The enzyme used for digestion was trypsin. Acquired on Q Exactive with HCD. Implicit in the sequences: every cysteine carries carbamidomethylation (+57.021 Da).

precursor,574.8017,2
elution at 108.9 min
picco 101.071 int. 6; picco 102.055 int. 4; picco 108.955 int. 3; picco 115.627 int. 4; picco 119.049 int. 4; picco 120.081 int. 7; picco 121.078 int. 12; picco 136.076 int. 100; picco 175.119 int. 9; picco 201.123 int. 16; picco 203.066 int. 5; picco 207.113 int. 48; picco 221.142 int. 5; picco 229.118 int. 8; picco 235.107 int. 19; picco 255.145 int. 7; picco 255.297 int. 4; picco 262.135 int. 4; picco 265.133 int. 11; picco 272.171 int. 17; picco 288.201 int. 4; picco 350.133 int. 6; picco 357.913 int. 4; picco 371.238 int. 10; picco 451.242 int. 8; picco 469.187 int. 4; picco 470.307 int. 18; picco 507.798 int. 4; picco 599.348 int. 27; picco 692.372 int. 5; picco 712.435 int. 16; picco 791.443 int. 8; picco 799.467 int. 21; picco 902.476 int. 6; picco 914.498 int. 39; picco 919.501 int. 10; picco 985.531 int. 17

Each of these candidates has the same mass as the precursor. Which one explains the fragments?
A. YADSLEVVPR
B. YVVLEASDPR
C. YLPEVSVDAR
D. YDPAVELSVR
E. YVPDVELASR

Choose A, YADSLEVVPR. Ion types: b and y; matched: 11 for A, 3 for B, 2 for C, 2 for D and 2 for E.

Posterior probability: 99%
Peaks accounted for: 175.119 y1, 272.171 y2, 371.238 y3, 470.307 y4, 599.348 y5, 712.435 y6, 799.467 y7, 914.498 y8, 985.531 y9, 235.107 b2, 350.133 b3, 255.145 y2-NH3, 207.113 a2, 201.123 internal SL, 203.066 internal DS, 229.118 internal EV, 102.055 Imm-E, 136.076 Imm-Y